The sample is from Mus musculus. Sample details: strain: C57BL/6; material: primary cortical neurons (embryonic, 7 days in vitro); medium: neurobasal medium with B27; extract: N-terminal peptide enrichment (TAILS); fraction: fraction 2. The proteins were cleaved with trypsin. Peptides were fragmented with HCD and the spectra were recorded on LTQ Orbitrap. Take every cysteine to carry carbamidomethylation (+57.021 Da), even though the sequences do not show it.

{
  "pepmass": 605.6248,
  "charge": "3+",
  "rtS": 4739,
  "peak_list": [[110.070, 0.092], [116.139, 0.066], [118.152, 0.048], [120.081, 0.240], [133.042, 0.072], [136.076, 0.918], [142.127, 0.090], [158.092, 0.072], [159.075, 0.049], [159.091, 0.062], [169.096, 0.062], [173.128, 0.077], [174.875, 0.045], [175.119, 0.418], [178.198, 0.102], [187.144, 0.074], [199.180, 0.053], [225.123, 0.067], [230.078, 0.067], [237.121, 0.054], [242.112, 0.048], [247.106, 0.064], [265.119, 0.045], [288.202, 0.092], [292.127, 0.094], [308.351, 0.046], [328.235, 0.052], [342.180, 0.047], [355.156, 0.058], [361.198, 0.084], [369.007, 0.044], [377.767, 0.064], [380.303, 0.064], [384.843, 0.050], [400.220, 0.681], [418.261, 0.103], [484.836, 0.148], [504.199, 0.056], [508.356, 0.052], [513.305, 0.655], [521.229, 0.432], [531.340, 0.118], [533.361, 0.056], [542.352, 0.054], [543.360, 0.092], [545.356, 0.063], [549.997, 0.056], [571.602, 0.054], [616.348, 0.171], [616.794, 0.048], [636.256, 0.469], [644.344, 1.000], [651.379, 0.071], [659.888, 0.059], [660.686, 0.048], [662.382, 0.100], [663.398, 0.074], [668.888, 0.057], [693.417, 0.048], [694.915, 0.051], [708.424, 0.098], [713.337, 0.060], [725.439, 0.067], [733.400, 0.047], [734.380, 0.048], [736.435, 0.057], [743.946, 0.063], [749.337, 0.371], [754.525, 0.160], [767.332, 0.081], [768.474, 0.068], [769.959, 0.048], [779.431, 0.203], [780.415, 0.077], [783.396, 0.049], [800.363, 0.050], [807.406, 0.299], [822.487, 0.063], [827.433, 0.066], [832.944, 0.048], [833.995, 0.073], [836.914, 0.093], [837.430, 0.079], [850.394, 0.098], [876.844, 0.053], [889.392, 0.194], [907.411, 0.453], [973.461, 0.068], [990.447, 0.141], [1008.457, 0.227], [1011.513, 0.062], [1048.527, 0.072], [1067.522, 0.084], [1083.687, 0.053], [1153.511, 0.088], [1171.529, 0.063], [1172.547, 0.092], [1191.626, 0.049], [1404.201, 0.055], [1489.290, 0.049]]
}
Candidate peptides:
1. K[Dimethyl]GADIMYTGTLDCWR [good, 85%]
Formula: C79H123N21O24S2; Mass error: +1.9 ppm; Explained intensity: 58%
Explained peaks: 133.042 immonium C(cam), 136.076 immonium Y, 158.092 y1-NH3, 159.075 internal TG, 159.091 immonium W, 175.119 y1, 237.121 internal YT-CO, 247.106 internal YT-H2O, 265.119 internal YT, 361.198 y2, 400.220 b4, 504.199 y3-NH3, 513.305 b5, 521.229 y3, 616.348 a6, 636.256 y4, 644.344 b6, 749.337 y5, 807.406 b7, 850.394 y6, 889.392 y7-H2O, 907.411 y7, 990.447 y8-H2O, 1008.457 y8, 1153.511 y9-H2O, 1171.529 y9